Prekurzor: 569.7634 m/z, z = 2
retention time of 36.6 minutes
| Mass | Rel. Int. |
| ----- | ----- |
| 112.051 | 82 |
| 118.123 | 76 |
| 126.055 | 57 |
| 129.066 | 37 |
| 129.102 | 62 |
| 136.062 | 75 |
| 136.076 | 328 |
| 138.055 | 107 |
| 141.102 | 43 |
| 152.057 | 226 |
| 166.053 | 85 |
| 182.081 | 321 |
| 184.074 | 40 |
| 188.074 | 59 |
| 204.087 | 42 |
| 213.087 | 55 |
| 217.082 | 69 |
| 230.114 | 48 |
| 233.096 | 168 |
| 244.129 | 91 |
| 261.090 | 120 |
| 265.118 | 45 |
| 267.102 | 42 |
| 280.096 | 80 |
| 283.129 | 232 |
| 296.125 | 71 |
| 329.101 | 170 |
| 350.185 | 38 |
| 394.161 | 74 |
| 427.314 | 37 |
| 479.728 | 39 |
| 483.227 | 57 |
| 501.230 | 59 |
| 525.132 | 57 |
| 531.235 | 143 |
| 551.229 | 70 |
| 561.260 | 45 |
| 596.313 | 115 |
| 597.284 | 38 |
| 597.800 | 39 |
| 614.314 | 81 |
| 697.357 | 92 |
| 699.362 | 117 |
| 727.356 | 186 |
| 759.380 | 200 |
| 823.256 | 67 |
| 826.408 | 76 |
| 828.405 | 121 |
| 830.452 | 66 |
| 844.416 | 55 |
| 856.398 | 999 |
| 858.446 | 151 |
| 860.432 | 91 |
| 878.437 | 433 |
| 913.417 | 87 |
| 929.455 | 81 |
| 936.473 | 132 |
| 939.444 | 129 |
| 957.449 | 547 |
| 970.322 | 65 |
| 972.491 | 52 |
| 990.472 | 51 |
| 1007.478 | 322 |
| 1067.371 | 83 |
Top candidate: MENRPVETY
Posterior probability: 0.99
Precursor error: -0.2 ppm
Organism: Homo sapiens
Fragment annotation: 856.398 b7, 957.449 b8, 878.437 y7, 136.076 Y immonium, 1007.478 y8, 182.081 y1, 283.129 y2, 727.356 b6, 233.096 a2, 531.235 b4, 939.444 b8-H2O, 828.405 a7, 261.090 b2, 699.362 a6, 860.432 y7-H2O, 929.455 a8, 394.161 y3-H2O, 265.118 y2-H2O

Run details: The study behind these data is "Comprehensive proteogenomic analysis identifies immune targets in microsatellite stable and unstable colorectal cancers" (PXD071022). Origin (species): Homo sapiens. Sample details: material: primary tumor tissue (rectum); clinical group: rectum adenocarcinoma; extract: HLA class I peptides (W6/32 immunoprecipitation). Protease treatment was omitted before the peptides were measured. Instrument = Orbitrap Ascend.